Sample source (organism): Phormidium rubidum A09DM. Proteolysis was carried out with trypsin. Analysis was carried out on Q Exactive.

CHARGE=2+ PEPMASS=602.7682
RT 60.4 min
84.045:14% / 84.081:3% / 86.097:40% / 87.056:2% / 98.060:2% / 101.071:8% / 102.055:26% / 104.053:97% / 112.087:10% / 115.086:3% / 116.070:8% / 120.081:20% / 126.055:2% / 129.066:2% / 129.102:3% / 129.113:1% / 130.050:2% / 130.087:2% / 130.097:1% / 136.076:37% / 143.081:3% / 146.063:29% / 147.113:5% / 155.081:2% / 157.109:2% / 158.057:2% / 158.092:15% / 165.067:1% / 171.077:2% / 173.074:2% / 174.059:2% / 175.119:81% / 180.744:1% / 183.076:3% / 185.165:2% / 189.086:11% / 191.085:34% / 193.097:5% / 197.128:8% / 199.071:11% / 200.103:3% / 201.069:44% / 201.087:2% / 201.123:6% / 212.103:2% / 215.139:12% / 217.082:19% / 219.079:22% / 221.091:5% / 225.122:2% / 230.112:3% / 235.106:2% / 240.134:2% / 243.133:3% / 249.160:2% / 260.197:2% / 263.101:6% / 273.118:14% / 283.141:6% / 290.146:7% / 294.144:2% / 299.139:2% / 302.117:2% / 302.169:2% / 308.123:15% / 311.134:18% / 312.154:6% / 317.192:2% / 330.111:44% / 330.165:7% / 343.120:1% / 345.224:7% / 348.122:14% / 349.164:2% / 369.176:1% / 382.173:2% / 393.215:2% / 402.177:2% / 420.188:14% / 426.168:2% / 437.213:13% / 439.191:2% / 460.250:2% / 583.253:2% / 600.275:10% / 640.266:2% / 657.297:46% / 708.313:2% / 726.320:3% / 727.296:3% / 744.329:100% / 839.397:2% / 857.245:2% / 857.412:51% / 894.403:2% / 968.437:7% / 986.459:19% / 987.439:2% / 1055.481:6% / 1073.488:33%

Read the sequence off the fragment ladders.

Taking the precursor at m/z 602.7682 with its charge of 2+, we get a neutral mass of 1203.522 Da.

From a start of water plus a proton (19.018), the y ions read from the C-terminal end:
y1 175.119: +156.101 = R
y2 290.146: +115.027 = D
y3 437.213: +147.067 = F
y4 600.275: +163.062 = Y
y6 744.329: +144.054 = tentatively G + S, order unknown
y7 857.412: +113.083 = L/I
y8 986.459: +129.047 = E
y9 1073.488: +87.029 = S
Interval from the last y ion to the full peptide (MH+): 131.04 = M

b series from the N-terminal end, starting value H+ (1.007):
b2 219.079: +218.072 = tentatively A + M(+15.99), or M + S, order unknown
b3 348.122: +129.043 = E

Sequence with mass gaps: MSEL[gap 144.054]YFDR. Any L could be I.

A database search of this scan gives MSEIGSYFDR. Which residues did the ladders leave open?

144.054 = GS (calculated 144.053)
The whole peptide comes to 1203.523 Da, against 1203.522 measured.

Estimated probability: 0.85
Next best: MSEISGYFDR (0.15)
Identified fragments, assuming the first:
imm. E-18 84.045
imm. L/I 86.097
imm. E 102.055
imm. M 104.053
imm. R-17 112.087
imm. F 120.081
imm. R 129.113
imm. Y 136.076
y1-18 157.109
y1-17 158.092
y1 175.119
int SE-28 189.086
a2 191.085
int SE-18 199.071
b2-18 201.069
int EI-28 215.139
int SE 217.082
b2 219.079
int EI-18 225.122
int FD-28 235.106
int EI 243.133
int FD 263.101
y2-17 273.118
y2 290.146
int GSY 308.123
int SEI-18 312.154
b3-18 330.111
int SEI 330.165
b3 348.122
y3-17 420.188
int YFD 426.168
y3 437.213
y4-17 583.253
y4 600.275
y6-18 726.320
y6-17 727.296
y6 744.329
y7-18 839.397
y7 857.412
y8-18 968.437
y8 986.459
y9-18 1055.481
y9 1073.488